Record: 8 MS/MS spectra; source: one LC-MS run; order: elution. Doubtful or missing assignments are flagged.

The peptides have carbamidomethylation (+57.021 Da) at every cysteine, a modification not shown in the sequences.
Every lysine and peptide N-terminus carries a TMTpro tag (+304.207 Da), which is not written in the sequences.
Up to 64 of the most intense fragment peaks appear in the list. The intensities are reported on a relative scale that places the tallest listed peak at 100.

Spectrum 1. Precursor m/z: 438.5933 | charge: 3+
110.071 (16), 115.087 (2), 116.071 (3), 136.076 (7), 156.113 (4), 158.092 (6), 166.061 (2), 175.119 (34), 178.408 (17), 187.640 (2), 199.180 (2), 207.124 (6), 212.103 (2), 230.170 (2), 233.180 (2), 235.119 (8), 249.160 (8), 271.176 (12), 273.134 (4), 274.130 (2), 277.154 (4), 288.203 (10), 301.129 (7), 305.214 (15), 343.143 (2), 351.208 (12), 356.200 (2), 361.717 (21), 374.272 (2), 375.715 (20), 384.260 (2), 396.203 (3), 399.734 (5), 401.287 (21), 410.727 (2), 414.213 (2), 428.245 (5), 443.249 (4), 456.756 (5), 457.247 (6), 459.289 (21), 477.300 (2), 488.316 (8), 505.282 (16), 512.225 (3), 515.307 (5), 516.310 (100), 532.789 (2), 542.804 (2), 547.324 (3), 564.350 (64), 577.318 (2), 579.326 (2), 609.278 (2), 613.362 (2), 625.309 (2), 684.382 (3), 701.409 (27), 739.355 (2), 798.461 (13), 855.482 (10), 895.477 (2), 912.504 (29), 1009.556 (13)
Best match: PGGPHYILR, 99%
Calculated mass: 1312.7576 Da | Mass error: +0.3 ppm | Explained intensity: 80% | Bond coverage: 8 of 8 | Source protein: Delta-1-pyrroline-5-carboxylate dehydrogenase, mitochondrial (ALDH4A1, P30038) | Stretches of unproven order: none
Labelled peaks: 110.071 -> imm(H) | 136.076 -> imm(Y) | 158.092 -> y(1)-NH3 | 175.119 -> y(1) | 207.124 -> internal-PH-CO | 212.103 -> internal-GGP | 235.119 -> internal-PH | 249.160 -> internal-YI-CO | 271.176 -> y(2)-NH3 | 273.134 -> internal-HY-CO | 277.154 -> internal-YI | 288.203 -> y(2) | 301.129 -> internal-HY | 305.214 -> intact tag | 351.208 -> y(5)++ | 374.272 -> a(1) | 375.715 -> b(5)++ | 384.260 -> y(3)-NH3 | 399.734 -> y(6)++ | 401.287 -> y(3) | 414.213 -> internal-HYI | 428.245 -> y(7)++ | 456.756 -> y(8)++ | 457.247 -> b(6)++ | 459.289 -> b(2) | 488.316 -> a(3) | 516.310 -> b(3) | 547.324 -> y(4)-NH3 | 564.350 -> y(4) | 613.362 -> b(4) | 684.382 -> y(5)-NH3 | 701.409 -> y(5) | 798.461 -> y(6) | 855.482 -> y(7) | 895.477 -> b(6)-H2O | 912.504 -> y(8)

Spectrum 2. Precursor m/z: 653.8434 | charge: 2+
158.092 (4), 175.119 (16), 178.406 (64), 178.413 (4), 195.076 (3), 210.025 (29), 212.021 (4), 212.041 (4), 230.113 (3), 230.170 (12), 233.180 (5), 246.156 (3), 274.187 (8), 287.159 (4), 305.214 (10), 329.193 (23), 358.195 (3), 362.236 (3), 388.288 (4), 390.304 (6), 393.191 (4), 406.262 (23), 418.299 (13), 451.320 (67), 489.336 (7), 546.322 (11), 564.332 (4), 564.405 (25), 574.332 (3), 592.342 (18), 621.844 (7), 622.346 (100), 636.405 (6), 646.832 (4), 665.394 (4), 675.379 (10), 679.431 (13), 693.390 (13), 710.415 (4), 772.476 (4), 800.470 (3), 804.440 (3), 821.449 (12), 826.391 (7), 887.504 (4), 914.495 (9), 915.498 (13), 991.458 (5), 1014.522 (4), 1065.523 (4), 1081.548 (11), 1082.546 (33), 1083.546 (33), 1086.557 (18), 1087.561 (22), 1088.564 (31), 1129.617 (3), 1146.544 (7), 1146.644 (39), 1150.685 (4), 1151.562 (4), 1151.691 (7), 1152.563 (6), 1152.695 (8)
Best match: IAFYDM(+15.99)AR, 80%
Labelled peaks: 158.092 -> y(1)-NH3 | 175.119 -> y(1) | 246.156 -> y(2) | 305.214 -> intact tag | 329.193 -> y(3)-CH4SO | 390.304 -> a(1) | 393.191 -> y(3) | 418.299 -> b(1) | 489.336 -> b(2) | 621.844 -> prec-CH4SO++ | 636.405 -> b(3) | 914.495 -> b(5)

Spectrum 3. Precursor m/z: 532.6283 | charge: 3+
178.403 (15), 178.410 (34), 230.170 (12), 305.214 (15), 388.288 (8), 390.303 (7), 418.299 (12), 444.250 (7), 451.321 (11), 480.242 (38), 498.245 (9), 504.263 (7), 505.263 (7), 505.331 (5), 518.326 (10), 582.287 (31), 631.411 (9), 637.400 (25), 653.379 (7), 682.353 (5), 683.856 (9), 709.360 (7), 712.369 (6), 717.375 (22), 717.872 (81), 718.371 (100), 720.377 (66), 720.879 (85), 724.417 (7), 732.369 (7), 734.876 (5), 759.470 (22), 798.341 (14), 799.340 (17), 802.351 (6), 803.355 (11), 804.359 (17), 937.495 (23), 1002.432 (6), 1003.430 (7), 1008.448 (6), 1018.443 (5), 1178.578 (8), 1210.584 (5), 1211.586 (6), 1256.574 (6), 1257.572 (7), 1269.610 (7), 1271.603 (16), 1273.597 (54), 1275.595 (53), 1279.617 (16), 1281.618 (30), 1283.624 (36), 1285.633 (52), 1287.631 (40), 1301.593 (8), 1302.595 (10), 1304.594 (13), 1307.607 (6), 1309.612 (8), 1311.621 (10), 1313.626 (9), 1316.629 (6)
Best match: ISYGPDWK, carrying a sodium ion in place of a proton (+21.982 Da) at an undetermined site, 40%
Labelled peaks: 305.214 -> intact tag | 390.303 -> a(1) | 418.299 -> b(1) | 451.321 -> y(1) | 505.331 -> b(2) | 637.400 -> y(2) | 1178.578 -> y(7)

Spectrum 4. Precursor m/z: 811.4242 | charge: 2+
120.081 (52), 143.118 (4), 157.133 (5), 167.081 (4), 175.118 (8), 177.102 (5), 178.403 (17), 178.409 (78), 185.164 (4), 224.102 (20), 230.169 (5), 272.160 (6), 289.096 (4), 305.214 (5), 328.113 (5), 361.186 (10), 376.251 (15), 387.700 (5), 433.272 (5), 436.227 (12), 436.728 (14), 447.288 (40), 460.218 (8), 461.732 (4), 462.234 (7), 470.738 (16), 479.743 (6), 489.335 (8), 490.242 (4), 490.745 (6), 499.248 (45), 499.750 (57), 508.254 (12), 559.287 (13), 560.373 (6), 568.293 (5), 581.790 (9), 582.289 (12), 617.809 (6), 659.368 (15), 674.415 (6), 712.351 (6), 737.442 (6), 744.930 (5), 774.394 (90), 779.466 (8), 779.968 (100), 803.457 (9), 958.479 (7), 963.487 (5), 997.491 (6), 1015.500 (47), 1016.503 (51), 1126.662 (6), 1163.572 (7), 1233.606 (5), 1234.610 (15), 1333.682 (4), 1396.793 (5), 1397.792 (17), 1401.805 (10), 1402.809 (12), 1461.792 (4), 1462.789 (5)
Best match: AAPDDPSGFAVLAS, 99%
Calculated mass: 1620.8320 Da | Mass error: +1.1 ppm | Explained intensity: 37% | Bond coverage: 7 of 13 | Source protein: Sedoheptulokinase (SHPK, Q9UHJ6) | Specificity: one end was not made by the enzyme | Stretches of unproven order: P3-D4, P6-S7, F9-A10, V11-S14
Labelled peaks: 120.081 -> imm(F) | 272.160 -> y(3)-H2O | 305.214 -> intact tag | 328.113 -> internal-PDD | 376.251 -> b(1) | 447.288 -> b(2) | 460.218 -> internal-PSGFA | 559.287 -> internal-PSGFAV | 659.368 -> b(4) | 774.394 -> b(5) | 958.479 -> b(7) | 997.491 -> b(8)-H2O | 1015.500 -> b(8) | 1016.503 -> b(8) isotope | 1233.606 -> b(10)

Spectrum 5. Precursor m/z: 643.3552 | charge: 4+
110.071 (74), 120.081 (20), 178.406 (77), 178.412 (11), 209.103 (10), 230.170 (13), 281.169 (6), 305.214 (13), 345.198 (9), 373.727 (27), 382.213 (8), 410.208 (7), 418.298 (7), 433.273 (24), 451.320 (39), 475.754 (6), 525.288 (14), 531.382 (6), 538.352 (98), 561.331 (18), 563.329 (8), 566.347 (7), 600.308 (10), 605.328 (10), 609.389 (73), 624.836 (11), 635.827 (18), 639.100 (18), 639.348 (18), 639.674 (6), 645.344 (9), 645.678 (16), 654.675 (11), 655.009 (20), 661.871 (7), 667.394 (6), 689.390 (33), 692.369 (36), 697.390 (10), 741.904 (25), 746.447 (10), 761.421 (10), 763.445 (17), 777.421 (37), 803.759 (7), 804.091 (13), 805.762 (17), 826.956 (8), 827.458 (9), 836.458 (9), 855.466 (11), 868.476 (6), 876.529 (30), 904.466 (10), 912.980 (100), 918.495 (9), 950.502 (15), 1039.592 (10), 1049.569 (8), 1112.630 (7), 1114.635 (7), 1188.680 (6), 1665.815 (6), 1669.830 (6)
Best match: QQQFNVQALVAVGDHASK and a sodium ion in place of a proton (+21.982 Da), position not fixed by the fragments, 90%
Source protein: Aspartate--tRNA ligase, cytoplasmic (DARS1, P14868)
Labelled peaks: 110.071 -> imm(H) | 120.081 -> imm(F) | 209.103 -> internal-HA | 305.214 -> intact tag | 373.727 -> y(4)++ | 433.273 -> b(1) | 451.320 -> y(1) | 538.352 -> y(2) | 561.331 -> b(2) | 605.328 -> y(9)++ | 609.389 -> y(3) | 639.100 -> prec-NH3++++ | 639.348 -> prec-NH3++++ isotope | 661.871 -> y(10)++ | 689.390 -> b(3) | 697.390 -> y(11)++ | 746.447 -> y(4) | 761.421 -> y(12)++ | 836.458 -> b(4) | 950.502 -> b(5) | 1049.569 -> b(6)

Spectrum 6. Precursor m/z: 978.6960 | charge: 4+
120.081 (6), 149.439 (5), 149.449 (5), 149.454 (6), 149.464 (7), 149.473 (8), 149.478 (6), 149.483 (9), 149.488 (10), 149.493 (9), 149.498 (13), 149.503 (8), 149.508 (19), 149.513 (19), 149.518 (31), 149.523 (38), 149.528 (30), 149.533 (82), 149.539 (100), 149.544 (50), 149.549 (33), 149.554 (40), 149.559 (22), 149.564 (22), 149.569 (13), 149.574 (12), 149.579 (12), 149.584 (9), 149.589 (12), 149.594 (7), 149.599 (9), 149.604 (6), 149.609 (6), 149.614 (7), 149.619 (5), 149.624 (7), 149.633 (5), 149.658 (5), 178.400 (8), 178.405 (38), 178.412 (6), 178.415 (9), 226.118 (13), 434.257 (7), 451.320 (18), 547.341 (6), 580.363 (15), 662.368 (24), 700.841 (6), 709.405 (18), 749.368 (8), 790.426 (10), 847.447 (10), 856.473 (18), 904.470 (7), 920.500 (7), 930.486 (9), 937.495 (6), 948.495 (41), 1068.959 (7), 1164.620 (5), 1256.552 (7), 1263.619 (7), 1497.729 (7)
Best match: ELDQGTPQYMENM(+15.99)EQVFEQCQQFEEK with a sodium ion in place of a proton (+21.982 Da) (unlocalised), 20%; ELDQGTPQYM(+15.99)ENMEQVFEQCQQFEEK + a sodium ion in place of a proton (+21.982 Da) (site open), 20%
Same sequence; the site is what is uncertain.
Labelled peaks (top candidate): 120.081 -> imm(F) | 434.257 -> b(1) | 451.320 -> y(1) | 547.341 -> b(2) | 580.363 -> y(2) | 662.368 -> b(3) | 700.841 -> y(8)++ | 709.405 -> y(3) | 790.426 -> b(4) | 847.447 -> b(5) | 856.473 -> y(4) | 920.500 -> a(6) | 930.486 -> b(6)-H2O | 948.495 -> b(6)

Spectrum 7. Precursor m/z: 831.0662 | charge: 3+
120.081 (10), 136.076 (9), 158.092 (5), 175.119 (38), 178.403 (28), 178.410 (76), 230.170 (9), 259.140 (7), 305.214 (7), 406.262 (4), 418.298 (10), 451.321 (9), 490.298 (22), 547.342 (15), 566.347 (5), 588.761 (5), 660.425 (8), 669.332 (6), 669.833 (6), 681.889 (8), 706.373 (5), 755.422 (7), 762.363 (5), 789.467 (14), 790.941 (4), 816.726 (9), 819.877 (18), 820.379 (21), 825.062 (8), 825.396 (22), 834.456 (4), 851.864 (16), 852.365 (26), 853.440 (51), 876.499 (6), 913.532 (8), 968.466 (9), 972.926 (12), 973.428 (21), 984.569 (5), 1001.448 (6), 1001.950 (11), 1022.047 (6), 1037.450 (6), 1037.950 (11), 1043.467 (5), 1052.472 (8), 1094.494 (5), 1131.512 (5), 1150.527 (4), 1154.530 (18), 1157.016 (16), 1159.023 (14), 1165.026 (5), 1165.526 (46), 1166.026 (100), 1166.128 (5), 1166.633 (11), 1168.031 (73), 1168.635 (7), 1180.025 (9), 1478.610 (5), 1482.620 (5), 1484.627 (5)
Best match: IEIESFYEGEDFSETLTR and a sodium ion in place of a proton (+21.982 Da), position not fixed by the fragments, 90%
Source protein: Endoplasmic reticulum chaperone BiP (HSPA5, P11021)
Labelled peaks: 120.081 -> imm(F) | 136.076 -> imm(Y) | 158.092 -> y(1)-NH3 | 175.119 -> y(1) | 259.140 -> y(2)-NH3 | 305.214 -> intact tag | 418.298 -> b(1) | 490.298 -> y(4) | 547.342 -> b(2) | 660.425 -> b(3) | 706.373 -> y(6) | 789.467 -> b(4) | 825.062 -> prec-H2O+++ | 825.396 -> prec-NH3+++ | 851.864 -> y(14)++ | 852.365 -> y(14)++ isotope | 853.440 -> y(7) | 876.499 -> b(5) | 968.466 -> y(8) | 972.926 -> y(16)++ | 973.428 -> y(16)++ isotope | 1037.450 -> y(17)++ | 1037.950 -> y(17)++ isotope | 1154.530 -> y(10)

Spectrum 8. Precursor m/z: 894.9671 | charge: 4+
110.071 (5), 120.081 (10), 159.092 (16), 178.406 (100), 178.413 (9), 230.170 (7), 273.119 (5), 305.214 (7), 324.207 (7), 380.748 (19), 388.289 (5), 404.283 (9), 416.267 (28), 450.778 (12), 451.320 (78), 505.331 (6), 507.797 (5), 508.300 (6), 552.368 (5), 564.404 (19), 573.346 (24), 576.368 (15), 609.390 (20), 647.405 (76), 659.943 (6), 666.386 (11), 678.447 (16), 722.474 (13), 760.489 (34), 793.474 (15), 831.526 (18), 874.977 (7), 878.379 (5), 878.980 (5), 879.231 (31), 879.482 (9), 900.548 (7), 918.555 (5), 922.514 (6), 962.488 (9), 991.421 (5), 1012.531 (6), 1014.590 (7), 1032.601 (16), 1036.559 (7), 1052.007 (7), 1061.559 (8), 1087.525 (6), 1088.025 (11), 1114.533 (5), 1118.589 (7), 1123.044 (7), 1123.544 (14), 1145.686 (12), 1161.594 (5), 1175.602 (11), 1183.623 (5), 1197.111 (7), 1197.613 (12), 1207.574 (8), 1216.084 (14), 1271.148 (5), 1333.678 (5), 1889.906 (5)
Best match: VTAAIASNIWAAYDRN(+0.98)GNQAFNEDNLK picked at isotope +1, 75%; VTAAIASNIWAAYDRNGN(+0.98)QAFNEDNLK picked at isotope +1, 10%
Source protein: Ragulator complex protein LAMTOR2 (LAMTOR2, Q9Y2Q5)
Labelled peaks (top candidate): 120.081 -> imm(F) | 159.092 -> imm(W) | 273.119 -> internal-ASN | 305.214 -> intact tag | 404.283 -> b(1) | 451.320 -> y(1) | 505.331 -> b(2) | 564.404 -> y(2) | 576.368 -> b(3) | 647.405 -> b(4) | 678.447 -> y(3) | 760.489 -> b(5) | 793.474 -> y(4) | 831.526 -> b(6) | 900.548 -> b(7)-H2O | 918.555 -> b(7) | 922.514 -> y(5) | 1014.590 -> b(8)-H2O | 1032.601 -> b(8) | 1036.559 -> y(6) | 1052.007 -> y(15)++ | 1087.525 -> y(16)++ | 1088.025 -> y(16)++ isotope | 1114.533 -> y(17)-NH3++ | 1123.044 -> y(17)++ | 1123.544 -> y(17)++ isotope | 1145.686 -> b(9) | 1161.594 -> b(19)++ | 1183.623 -> y(7) | 1197.111 -> b(20)++ | 1197.613 -> b(20)++ isotope | 1207.574 -> y(18)-NH3++ | 1216.084 -> y(18)++

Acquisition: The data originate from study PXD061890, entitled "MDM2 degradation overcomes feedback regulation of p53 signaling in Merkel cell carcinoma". The sample is from Homo sapiens. The study tests whether degrading MDM2 (KTX-049, KT-253) activates p53 more potently than inhibiting it (DS-3032) in Merkel cell carcinoma. In this dataset, virus-positive MCC cell lines MKL-1 and WaGa were treated in triplicate with DMSO, KTX-049 or DS-3032 for 1 or 24 h. Their proteomes were profiled by TMT multiplexing, with each run being one fraction of a cell-line plex. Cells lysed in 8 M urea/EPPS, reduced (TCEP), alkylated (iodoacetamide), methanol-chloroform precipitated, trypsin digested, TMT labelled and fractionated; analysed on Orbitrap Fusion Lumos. Digested with trypsin. Mass spectrometer: Orbitrap Fusion Lumos. Fragmentation method: HCD.